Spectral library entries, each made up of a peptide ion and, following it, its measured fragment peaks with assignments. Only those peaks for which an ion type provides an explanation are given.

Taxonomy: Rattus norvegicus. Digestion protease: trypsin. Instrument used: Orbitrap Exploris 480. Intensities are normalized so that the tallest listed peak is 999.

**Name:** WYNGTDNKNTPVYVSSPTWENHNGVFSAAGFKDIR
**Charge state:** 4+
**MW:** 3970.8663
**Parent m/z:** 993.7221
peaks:
120.0807 | 121 immonium F
136.0757 | 376 immonium Y
159.0917 | 625 immonium W
169.1335 | 217 int PV-28
175.1189 | 147 y1
197.1285 | 182 int PV
288.2030 | 999 y2
322.1551 | 563 a2
350.1497 | 168 b2
360.1919 | 126 int PVY
735.4146 | 154 y6
777.3594 | 95 b13^2
806.4532 | 130 y7
877.4884 | 99 y8
964.5209 | 153 y9
1111.5883 | 286 y10
1194.5166 | 258 b10
1267.6823 | 171 y12
1381.7205 | 176 y13
1389.6895 | 174 y25^2
1632.8225 | 132 y15
1947.9625 | 97 y17
2146.0469 | 650 y19
2233.0771 | 273 y20
2320.1172 | 550 y21
2419.1799 | 230 y22
2582.2407 | 252 y23
3622.7319 | 89 y33
Est. probability: 99%

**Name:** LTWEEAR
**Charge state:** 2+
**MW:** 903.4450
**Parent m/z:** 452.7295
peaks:
159.0916 | 426 immonium W
175.1190 | 280 y1
187.1439 | 406 a2
215.1390 | 148 b2
246.1560 | 293 y2
337.1506 | 230 y5-17^2
375.1983 | 216 y3
504.2410 | 566 y4
690.3201 | 999 y5
791.3663 | 425 y6
Est. probability: 99%